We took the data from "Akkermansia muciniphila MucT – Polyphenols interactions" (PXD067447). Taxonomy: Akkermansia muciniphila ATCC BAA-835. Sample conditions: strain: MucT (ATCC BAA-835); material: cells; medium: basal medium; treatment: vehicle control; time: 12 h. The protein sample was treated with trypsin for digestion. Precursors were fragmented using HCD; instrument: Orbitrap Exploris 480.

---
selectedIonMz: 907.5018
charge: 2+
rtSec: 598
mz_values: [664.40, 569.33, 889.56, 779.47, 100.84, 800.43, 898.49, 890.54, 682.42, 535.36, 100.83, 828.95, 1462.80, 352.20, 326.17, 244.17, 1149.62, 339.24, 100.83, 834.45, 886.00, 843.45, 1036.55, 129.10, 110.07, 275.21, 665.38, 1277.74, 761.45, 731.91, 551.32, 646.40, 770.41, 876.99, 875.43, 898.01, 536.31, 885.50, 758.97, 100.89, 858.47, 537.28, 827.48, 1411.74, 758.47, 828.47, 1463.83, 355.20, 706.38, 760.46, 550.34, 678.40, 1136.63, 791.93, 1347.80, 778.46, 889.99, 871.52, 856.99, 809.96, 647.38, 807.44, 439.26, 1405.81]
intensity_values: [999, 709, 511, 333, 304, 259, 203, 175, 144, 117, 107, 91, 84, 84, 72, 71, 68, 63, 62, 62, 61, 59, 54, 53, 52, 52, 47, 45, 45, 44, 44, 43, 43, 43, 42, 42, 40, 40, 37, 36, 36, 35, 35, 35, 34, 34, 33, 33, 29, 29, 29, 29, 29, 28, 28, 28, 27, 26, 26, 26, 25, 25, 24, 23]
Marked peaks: [(110.07, "immonium H"), (129.10, "y1-H2O"), (275.21, "y2"), (352.20, "b3"), (537.28, "b5"), (550.34, "y4"), (647.38, "b6-H2O"), (665.38, "b6"), (678.40, "y5"), (706.38, "b12(2+)"), (731.91, "y12(2+)"), (760.46, "b7-H2O"), (770.41, "b13(2+)"), (778.46, "b7"), (791.93, "y13-NH3(2+)"), (800.43, "y13(2+)"), (807.44, "y6"), (834.45, "b14(2+)"), (856.99, "y14(2+)"), (898.49, "p-H2O(2+)"), (1036.55, "y8"), (1136.63, "b10"), (1149.62, "y9"), (1277.74, "y10"), (1405.81, "y11"), (1411.74, "b12"), (1462.80, "y12")]
Hits: {"TLHGQKLTQEQFQKK": "secure, 99%"}
Mods: none
Chemical formula: C80H132N24O24
Intensity explained: 25%
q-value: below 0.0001
Organism: Akkermansia muciniphila
Precursor neutral mass: 1812.989 Da